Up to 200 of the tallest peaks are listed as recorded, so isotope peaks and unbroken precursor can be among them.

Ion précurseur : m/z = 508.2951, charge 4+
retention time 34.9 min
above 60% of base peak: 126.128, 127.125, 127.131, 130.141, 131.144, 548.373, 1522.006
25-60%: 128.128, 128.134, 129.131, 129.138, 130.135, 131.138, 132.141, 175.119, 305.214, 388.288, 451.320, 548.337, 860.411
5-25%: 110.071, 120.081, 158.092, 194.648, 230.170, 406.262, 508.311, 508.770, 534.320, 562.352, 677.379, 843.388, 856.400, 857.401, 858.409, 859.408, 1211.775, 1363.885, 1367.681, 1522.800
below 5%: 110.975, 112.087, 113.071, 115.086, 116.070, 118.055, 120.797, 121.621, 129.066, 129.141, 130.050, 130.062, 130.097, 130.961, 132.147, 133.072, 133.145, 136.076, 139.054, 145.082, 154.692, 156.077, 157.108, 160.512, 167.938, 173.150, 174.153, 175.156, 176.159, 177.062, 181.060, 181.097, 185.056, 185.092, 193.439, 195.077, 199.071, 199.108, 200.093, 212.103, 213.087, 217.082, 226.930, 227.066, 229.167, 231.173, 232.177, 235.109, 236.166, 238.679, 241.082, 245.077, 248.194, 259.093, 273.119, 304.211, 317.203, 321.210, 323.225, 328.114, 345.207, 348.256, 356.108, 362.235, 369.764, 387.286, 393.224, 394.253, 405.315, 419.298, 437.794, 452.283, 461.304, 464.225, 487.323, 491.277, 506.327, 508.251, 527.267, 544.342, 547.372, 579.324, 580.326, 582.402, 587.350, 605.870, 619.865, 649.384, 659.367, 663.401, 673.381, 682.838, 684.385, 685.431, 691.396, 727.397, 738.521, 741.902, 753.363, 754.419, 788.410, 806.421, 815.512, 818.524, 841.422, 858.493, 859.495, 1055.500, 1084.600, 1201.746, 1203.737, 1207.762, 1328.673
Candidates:
1) K[TMTpro]DEEK[TMTpro]EDPK[TMTpro] - likely
2) [TMTpro]-KDEEK[TMTpro]EDPK[TMTpro] - long shot
Positional isomers that this scan does not fully resolve.
Protein match: Nucleosome assembly protein 1-like 1 (Nap1l1, P28656); Residues: 157-165; Neutral mass: 2029.151 Da
Matched peaks, taking the likeliest candidate: 126.128 -> reporter | 127.125 -> reporter | 127.131 -> reporter | 128.128 -> reporter | 128.134 -> reporter | 129.131 -> reporter | 129.138 -> reporter | 129.141 -> reporter | 130.135 -> reporter | 130.141 -> reporter | 131.138 -> reporter | 131.144 -> reporter | 132.141 -> reporter | 132.147 -> reporter | 133.145 -> reporter | 305.214 -> intact tag | 405.315 -> a(1) | 451.320 -> y(1) | 548.337 -> b(2) | 548.373 -> y(2) | 619.865 -> b(5)^2 | 649.384 -> a(3) | 659.367 -> b(3)-H2O | 663.401 -> y(3) | 673.381 -> int. EEK[TMTpro]-H2O | 677.379 -> b(3) | 684.385 -> b(6)^2 | 691.396 -> int. EEK[TMTpro] | 741.902 -> b(7)^2 | 788.410 -> b(4)-H2O | 806.421 -> b(4)

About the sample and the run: The sample derives from Mus musculus. Sample details: material: chondrocytes; extract: total protein (unenriched); fraction: 08. The proteins had been digested by trypsin. The instrument in this experiment was Orbitrap Fusion Lumos.